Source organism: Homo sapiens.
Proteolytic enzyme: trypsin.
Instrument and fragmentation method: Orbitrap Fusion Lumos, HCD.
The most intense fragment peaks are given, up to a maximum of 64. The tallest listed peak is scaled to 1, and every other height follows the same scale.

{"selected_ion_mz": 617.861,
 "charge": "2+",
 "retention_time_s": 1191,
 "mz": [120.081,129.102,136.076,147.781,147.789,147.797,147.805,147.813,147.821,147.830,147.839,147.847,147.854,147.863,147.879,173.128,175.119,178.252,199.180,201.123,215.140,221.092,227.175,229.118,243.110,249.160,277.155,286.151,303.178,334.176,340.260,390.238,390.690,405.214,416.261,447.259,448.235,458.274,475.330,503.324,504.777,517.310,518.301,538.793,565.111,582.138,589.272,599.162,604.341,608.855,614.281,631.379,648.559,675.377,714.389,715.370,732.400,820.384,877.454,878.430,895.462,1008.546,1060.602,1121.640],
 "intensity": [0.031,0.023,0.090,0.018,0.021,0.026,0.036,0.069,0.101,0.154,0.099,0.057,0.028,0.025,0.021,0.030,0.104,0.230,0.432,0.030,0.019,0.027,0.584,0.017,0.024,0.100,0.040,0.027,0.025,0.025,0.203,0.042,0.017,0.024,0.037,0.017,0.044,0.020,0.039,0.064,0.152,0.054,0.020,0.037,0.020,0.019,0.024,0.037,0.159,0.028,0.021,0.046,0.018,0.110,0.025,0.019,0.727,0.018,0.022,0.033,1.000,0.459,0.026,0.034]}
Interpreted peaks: y_5 517.310 | y_6 604.341 | y_7 675.377 | y_8 732.400 | y_9 895.462 | y_9^2 448.235 | y_10 1008.546 | y_10^2 504.777 | y_11 1121.640 | b_2 227.175 | b_3 340.260 | b_4 503.324 | b_6 631.379 | y_8-H2O 714.389 | y_8-NH3 715.370 | y_9-H2O 877.454 | y_9-NH3 878.430 | a_2 199.180 | a_4 475.330 | p-H2O^2 608.855 | internal SI-CO 173.128 | internal SI 201.123 | internal YG 221.092 | internal IY-CO 249.160 | internal IY 277.155 | internal IYG 334.176 | internal LIY 390.238 | internal IYGA 405.214 | internal LIYG 447.259 | imm(Y) 136.076
Peptide call: LLIYGASIRATG
Chance of being right: 99%
Could also be: none close
Formula: C56H95N15O16; Explained intensity: 76%; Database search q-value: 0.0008; Source protein: Immunoglobulin kappa variable 3D-15 (IGKV3D-15, A0A087WSY6); Organism: Homo sapiens; Precursor neutral mass: 1233.707 Da